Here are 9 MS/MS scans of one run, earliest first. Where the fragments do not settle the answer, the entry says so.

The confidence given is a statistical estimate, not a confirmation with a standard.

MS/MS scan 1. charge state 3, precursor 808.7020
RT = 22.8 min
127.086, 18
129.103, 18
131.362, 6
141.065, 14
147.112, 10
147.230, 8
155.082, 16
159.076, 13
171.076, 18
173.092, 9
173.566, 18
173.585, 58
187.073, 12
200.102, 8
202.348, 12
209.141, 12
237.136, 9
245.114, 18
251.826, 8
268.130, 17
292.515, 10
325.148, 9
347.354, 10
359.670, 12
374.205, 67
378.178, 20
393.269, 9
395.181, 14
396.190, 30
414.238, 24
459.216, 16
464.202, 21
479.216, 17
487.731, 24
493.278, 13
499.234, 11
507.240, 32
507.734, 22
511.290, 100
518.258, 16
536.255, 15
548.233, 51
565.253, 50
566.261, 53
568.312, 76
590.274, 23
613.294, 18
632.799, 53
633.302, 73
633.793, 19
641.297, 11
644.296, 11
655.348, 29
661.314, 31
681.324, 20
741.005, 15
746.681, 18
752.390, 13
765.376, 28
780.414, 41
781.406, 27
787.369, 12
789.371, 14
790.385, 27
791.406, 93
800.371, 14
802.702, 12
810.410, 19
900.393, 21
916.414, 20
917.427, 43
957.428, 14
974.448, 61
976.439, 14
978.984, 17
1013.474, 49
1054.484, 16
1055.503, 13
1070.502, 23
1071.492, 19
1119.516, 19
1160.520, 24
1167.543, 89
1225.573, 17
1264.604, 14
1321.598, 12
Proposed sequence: GEP(ox)GPQGHAGAQGPPGPP(ox)GNNGSP(ox)GGK - unlikely
Explained peaks: 1167.54 y13; 633.30 y14 2+ isotope; 374.21 y4; 632.80 y14 2+; 1013.47 y11; 507.24 y11 2+; 661.31 y15 2+; 396.19 P(ox)GPQ internal; 1160.52 b13; 590.27 P(ox)GPQGH internal; 1070.50 y12; 916.41 y10; 1119.52 y25 2+; 746.68 y25 3+; 129.10 y1-H2O; 268.13 P(ox)GP internal; 479.22 b11-H2O 2+; 518.26 y6; 1054.48 y24-NH3 2+; 957.43 b11-H2O; 789.37 y18 2+; 1264.60 y14; 159.08 a2; 187.07 b2; 802.70 p-H2O 3+; 1321.60 y15; 147.11 y1; 200.10 AGA internal

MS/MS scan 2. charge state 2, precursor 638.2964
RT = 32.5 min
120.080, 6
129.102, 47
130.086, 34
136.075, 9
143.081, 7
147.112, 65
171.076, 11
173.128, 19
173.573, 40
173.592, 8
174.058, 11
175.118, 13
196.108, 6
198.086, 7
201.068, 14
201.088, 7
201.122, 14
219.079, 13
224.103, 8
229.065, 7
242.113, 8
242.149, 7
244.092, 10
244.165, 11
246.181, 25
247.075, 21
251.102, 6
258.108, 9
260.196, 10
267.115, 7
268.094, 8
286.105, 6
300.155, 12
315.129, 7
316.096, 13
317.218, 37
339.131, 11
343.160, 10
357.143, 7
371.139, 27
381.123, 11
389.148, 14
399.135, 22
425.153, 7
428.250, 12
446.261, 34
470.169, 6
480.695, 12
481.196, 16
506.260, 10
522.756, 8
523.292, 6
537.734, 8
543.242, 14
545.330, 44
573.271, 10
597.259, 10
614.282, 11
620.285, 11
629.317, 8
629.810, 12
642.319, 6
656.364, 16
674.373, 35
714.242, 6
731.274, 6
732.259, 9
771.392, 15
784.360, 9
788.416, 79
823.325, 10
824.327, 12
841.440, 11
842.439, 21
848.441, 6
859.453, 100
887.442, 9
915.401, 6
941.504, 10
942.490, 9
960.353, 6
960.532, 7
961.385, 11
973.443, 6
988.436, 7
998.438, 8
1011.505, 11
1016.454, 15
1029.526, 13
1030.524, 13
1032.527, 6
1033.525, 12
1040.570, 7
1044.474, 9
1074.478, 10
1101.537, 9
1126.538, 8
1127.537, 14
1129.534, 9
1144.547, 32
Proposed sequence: MDST(-h2o)ANEVEAVK - likely; else MDS(-h2o)TANEVEAVK - unlikely
Positional isomers that this scan does not fully resolve.
Explained peaks (top candidate): 859.45 y8; 788.42 y7; 147.11 y1; 129.10 y1-H2O; 545.33 y5; 317.22 y3; 674.37 y6; 446.26 y4; 130.09 y1-NH3; 1144.55 y11; 246.18 y2; 399.14 b4-H2O; 247.08 b2; 656.36 y6-H2O; 771.39 y7-NH3; 316.10 b3-H2O; 1030.52 y10 isotope; 219.08 a2; 1029.53 y10; 300.16 VEA internal; 428.25 y4-H2O; 1011.51 y10-H2O; 171.08 ST(-h2o) internal; 841.44 y8-H2O; 506.26 y10-H2O 2+; 343.16 NEV internal; 244.09 NE internal; 942.49 y9; 268.09 DST(-h2o)-H2O internal; 1126.54 y11-H2O; 242.11 ST(-h2o)A internal; 224.10 ST(-h2o)A-H2O internal; 315.13 ANE internal; 229.07 b2-H2O; 357.14 DST(-h2o)A internal; 201.09 EA internal; 143.08 ST(-h2o)-CO internal; 286.11 DST(-h2o) internal; 714.24 b7-NH3; 470.17 b5-H2O

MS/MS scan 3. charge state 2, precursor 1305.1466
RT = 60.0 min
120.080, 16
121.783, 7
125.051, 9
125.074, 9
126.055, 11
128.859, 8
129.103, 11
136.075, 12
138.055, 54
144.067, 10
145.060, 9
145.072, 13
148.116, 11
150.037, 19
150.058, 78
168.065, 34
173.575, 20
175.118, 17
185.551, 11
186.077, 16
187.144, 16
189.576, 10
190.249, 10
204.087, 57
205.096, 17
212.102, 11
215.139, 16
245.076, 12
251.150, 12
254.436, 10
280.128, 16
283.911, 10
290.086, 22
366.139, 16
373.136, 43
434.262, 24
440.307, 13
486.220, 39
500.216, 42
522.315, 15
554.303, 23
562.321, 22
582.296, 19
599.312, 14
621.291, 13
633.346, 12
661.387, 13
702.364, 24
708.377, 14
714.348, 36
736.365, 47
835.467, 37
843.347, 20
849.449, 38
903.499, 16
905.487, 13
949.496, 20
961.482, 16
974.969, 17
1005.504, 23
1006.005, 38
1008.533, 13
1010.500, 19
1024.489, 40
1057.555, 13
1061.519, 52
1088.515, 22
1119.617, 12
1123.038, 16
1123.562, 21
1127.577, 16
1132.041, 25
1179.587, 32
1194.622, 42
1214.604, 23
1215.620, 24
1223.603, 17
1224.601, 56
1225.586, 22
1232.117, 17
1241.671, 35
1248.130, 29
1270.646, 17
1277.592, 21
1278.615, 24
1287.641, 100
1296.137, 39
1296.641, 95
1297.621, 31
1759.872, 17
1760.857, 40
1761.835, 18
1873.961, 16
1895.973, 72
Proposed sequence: DEQLLHLSSELESSHNQVQSISK as its M+1 isotope - confident
Formula: C109H178N32O42
Cleavages seen: 12 of 22
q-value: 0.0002
Explained peaks: 1296.64 p-NH3 2+ isotope; 736.37 b6; 373.14 b3; 486.22 b4; 1296.14 p-NH3 2+; 849.45 b7; 1006.01 y18 2+ isotope; 1179.59 b21-NH3 2+; 434.26 y4; 1214.60 y11; 1005.50 y18 2+; 562.32 y5; 1759.87 y16; 1127.58 y10; 903.50 y8; 1123.04 b20-NH3 2+; 599.31 b5; 661.39 y6; 245.08 b2; 129.10 y1-H2O

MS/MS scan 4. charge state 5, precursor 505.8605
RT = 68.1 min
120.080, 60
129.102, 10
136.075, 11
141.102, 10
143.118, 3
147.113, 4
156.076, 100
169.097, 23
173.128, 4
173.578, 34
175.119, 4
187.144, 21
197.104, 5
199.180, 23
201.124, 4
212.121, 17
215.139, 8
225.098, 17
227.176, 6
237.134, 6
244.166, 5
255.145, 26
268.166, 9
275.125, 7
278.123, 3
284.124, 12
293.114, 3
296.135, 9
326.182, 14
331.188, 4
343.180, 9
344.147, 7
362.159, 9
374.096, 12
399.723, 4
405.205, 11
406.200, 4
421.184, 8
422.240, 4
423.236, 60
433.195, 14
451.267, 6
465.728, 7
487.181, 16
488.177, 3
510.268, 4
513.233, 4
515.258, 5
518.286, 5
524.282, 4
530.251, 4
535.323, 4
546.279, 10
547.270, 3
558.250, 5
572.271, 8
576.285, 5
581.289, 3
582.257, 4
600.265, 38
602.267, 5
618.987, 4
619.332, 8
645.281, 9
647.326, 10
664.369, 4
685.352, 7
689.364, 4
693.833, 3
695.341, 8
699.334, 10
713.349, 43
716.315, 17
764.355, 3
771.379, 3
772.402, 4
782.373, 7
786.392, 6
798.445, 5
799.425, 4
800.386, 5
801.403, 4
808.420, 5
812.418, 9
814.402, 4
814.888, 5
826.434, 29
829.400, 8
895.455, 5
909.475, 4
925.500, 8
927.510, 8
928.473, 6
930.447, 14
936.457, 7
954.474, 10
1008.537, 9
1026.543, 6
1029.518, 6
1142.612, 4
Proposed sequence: LLSHC(mmts)LLVTLASHHPADFTPAVH - confident
Formula: C114H177N31O30S2
Cleavages seen: 15 of 22
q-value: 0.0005
Explained peaks: 156.08 y1; 423.24 y4; 120.08 immonium F; 713.35 b6; 600.27 b5; 826.43 b7; 255.15 y2; 199.18 a2; 169.10 PA internal; 187.14 TL-CO internal; 212.12 y4 2+; 225.10 SH internal; 487.18 LSHC(mmts) internal; 326.18 y3; 433.20 ASHH internal; 284.12 PAD internal; 374.10 SHC(mmts) internal; 954.47 y9; 141.10 PA-CO internal; 1008.54 b9-H2O; 296.14 ASH internal; 268.17 PAV internal; 362.16 SHH internal; 925.50 b8; 572.27 a5; 421.18 HPAD internal; 695.34 b6-H2O; 215.14 TL internal; 275.13 HH internal; 936.46 y9-H2O; 344.15 SHH-H2O internal; 685.35 a6; 227.18 b2; 451.27 b4; 237.13 y2-H2O; 1026.54 b9; 197.10 SH-CO internal; 808.42 b7-H2O; 582.26 b5-H2O; 173.13 LS-CO internal; 513.23 HC(mmts)LL internal; 201.12 LS internal; 524.28 y5; 618.99 b17 3+; 693.83 y13 2+; 278.12 ASH-H2O internal

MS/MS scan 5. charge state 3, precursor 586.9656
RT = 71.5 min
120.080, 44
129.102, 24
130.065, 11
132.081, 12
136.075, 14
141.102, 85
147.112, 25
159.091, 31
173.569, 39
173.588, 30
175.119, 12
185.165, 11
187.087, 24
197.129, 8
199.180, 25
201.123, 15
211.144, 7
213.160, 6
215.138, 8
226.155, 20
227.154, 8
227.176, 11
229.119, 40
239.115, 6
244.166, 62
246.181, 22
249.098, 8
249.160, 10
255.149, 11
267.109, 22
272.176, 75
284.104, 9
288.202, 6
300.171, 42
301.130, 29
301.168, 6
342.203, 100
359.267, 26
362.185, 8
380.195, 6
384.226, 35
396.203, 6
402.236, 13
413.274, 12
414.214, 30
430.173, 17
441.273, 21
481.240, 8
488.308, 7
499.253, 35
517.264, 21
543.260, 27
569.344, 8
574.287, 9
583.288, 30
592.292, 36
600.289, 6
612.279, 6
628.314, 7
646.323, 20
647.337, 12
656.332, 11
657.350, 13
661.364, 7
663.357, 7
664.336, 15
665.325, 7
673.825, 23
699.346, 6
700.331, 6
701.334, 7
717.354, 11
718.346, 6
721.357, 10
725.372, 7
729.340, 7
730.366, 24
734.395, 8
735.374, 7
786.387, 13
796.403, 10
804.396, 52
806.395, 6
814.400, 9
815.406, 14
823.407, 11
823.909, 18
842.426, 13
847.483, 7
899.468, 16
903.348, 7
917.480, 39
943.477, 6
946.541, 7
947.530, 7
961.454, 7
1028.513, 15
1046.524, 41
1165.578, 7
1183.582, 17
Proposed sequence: not identified

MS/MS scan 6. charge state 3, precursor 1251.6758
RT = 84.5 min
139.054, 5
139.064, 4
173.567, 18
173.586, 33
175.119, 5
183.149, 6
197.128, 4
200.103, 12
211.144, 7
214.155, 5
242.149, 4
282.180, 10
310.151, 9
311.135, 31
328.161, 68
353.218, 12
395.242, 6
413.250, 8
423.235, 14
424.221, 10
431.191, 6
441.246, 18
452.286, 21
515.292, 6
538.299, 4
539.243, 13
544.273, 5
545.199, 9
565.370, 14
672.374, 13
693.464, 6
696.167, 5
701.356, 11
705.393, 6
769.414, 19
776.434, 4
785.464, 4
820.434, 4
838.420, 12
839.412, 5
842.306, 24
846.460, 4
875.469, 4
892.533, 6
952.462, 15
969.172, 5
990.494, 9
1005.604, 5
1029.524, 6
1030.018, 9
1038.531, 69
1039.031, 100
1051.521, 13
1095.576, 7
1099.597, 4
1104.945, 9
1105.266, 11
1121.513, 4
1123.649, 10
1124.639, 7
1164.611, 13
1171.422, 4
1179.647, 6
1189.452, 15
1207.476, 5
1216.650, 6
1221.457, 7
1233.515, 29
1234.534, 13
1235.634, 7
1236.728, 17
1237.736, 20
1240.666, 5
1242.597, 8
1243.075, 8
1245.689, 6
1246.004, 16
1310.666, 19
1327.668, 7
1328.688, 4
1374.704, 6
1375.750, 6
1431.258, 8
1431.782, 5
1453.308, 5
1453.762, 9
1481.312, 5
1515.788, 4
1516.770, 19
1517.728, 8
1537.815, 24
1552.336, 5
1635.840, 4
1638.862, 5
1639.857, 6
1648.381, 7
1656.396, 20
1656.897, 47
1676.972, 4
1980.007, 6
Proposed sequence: QAQIPLAAVIKPFADIPPN(deam)ETPLYLVNHGESGPVR - probable
Formula: C172H270N44O50
Cleavages seen: 20 of 34
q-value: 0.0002
Explained peaks: 1039.03 y19 2+; 328.16 b3; 1656.90 y31 2+; 311.14 b3-NH3; 1537.82 y14; 452.29 QIPL internal; 1310.67 y24 2+; 769.41 y14 2+; 441.25 b4; 1246.00 p-NH3 3+; 952.46 y9; 565.37 PLAAVI internal; 423.24 b4-H2O; 1051.52 y10; 1164.61 y11; 838.42 y8; 200.10 b2; 353.22 PLAA internal; 701.36 y7; 424.22 b4-NH3; 282.18 PLA internal; 310.15 b3-H2O; 990.49 y18 2+; 1030.02 y19-H2O 2+; 1431.26 y26 2+; 413.25 a4; 1327.67 y12; 1095.58 y20 2+; 211.14 IP internal; 1648.38 y31-NH3 2+; 183.15 IP-CO internal; 892.53 b9; 431.19 PFAD internal; 1374.70 y25 2+; 515.29 y5; 1245.69 p-H2O 3+; 1639.86 y15 isotope; 705.39 b7-NH3; 1980.01 y18; 1638.86 y15; 214.16 QI-CO internal; 1005.60 b10; 175.12 y1; 544.27 PFADI internal; 1676.97 b16; 538.30 b5; 197.13 PV internal; 242.15 QI internal; 1099.60 b21-H2O 2+; 776.43 b8-NH3

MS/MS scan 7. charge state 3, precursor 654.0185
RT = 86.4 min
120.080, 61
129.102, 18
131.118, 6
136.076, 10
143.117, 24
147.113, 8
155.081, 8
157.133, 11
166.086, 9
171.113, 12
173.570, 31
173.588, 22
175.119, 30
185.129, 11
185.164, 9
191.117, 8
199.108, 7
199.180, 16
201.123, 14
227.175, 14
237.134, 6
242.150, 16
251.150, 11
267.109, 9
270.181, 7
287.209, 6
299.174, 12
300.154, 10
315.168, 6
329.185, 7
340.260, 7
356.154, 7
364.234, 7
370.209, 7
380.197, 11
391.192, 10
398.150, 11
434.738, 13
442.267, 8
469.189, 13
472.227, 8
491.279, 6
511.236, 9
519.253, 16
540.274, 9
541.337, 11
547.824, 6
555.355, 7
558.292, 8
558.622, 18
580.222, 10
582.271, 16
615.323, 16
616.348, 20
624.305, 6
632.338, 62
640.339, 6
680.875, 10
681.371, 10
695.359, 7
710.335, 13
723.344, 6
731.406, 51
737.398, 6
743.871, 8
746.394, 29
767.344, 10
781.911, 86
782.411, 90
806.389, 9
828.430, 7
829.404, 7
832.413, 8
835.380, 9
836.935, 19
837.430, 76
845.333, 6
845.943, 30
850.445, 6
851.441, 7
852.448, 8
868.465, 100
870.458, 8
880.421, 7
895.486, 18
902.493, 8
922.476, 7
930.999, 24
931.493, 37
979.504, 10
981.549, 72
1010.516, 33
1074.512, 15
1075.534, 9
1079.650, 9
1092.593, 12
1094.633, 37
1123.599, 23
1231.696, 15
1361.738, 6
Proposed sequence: VGIQAMEHLIHVLQTDR - confident
Formula: C85H142N26O25S
Cleavages seen: 15 of 16
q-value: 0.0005
Explained peaks: 868.47 y7; 782.41 y13 2+ isotope; 781.91 y13 2+; 837.43 y14-NH3 2+; 981.55 y8; 632.34 y5; 731.41 y6; 1094.63 y9; 931.49 y16 2+ isotope; 175.12 y1; 845.94 y14 2+; 746.39 y12 2+; 931.00 y16 2+; 143.12 GI-CO internal; 616.35 y10 2+; 836.94 y14-H2O 2+; 129.10 a2; 519.25 y4; 199.18 LI-CO internal; 615.32 b11 2+; 242.15 IQ internal; 1231.70 y10; 227.18 LI internal; 469.19 AMEH internal; 434.74 y7 2+; 299.17 GIQ internal; 171.11 GI internal; 1092.59 b10; 380.20 EHL internal; 251.15 HL internal; 398.15 MEH internal; 391.19 y3; 979.50 b9; 681.37 y11 2+ isotope; 680.88 y11 2+; 511.24 MEHL internal; 267.11 EH internal; 442.27 VLQT internal; 902.49 y15 2+; 364.23 HLI internal; 851.44 y7-NH3; 270.18 b3; 370.21 GIQA internal; 922.48 y16-NH3 2+; 237.13 HV internal; 491.28 y8 2+; 850.45 y7-H2O; 737.40 y12-H2O 2+; 547.82 y9 2+

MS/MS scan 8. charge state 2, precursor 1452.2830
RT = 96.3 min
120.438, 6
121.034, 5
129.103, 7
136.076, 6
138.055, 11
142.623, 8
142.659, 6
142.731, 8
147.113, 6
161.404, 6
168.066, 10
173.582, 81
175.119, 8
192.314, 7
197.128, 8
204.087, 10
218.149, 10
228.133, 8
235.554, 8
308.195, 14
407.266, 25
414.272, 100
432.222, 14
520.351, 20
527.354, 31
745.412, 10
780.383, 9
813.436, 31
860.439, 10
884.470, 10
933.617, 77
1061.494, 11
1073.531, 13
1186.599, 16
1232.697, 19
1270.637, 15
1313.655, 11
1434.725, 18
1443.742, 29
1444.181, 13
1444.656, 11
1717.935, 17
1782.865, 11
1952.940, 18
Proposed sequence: STSYPSLLSHLTSMYLSTPPLVLPVAK as its M+1 isotope - probable
Formula: C134H216N30O39S
Cleavages seen: 8 of 26
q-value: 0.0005
Explained peaks: 414.27 y4; 933.62 y9; 527.35 y5; 407.27 PPLV internal; 520.35 PPLVL internal; 1232.70 y23 2+; 1186.60 b11; 308.20 PPL internal; 1073.53 b10; 218.15 y2; 129.10 y1-H2O; 136.08 immonium Y; 147.11 y1

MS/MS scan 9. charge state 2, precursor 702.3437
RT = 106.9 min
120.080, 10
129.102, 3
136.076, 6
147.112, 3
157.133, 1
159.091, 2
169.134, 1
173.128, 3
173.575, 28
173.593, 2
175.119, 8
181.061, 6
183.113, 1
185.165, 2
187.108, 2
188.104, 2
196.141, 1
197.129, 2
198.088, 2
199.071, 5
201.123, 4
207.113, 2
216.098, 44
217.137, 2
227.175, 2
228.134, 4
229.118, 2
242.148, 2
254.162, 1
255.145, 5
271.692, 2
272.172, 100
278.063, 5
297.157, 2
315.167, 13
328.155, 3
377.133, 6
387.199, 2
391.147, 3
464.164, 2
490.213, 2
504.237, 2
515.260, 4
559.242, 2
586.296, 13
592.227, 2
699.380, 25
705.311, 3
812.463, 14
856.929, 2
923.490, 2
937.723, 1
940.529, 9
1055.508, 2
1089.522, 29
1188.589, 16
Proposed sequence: SQVC(mmts)QILAQDPR - confident
Formula: C57H98N18O19S2
Cleavages seen: 10 of 11
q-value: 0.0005
Explained peaks: 272.17 y2; 216.10 b2; 1089.52 y9; 699.38 y6; 1188.59 y10; 812.46 y7; 586.30 y5; 315.17 b3; 940.53 y8; 175.12 y1; 377.13 QVC(mmts) internal; 278.06 C(mmts)Q internal; 199.07 b2-NH3; 255.15 y2-NH3; 515.26 y4; 228.13 QV internal; 391.15 C(mmts)QI internal; 705.31 b6; 592.23 b5; 387.20 y3; 464.16 b4; 923.49 y8-NH3; 490.21 VC(mmts)QI internal; 188.10 a2; 297.16 b3-H2O; 242.15 QI internal; 227.18 IL internal; 198.09 b2-H2O; 254.16 y2-H2O

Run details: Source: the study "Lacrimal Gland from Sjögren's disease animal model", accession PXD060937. Species: Mus musculus. The study compares the lacrimal gland proteome of a mouse model of Sjögren's disease and aqueous-deficient dry eye with wild-type control mice. Lacrimal glands from 38-week-old male NOD-derived NOR/LtJ mice and age- and sex-matched BALB/c controls were analysed by label-free quantitative proteomics. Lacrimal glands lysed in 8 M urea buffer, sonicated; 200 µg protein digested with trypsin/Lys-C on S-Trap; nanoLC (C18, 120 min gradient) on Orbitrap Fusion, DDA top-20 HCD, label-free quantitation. Sample details: material: lacrimal gland; strain: BALB/c; health: healthy control; time: 38 weeks of age; extract: urea lysate, S-Trap tryptic digest. Enzyme: trypsin. The fragmentation method was HCD, and the measurements were made on Orbitrap Fusion ETD.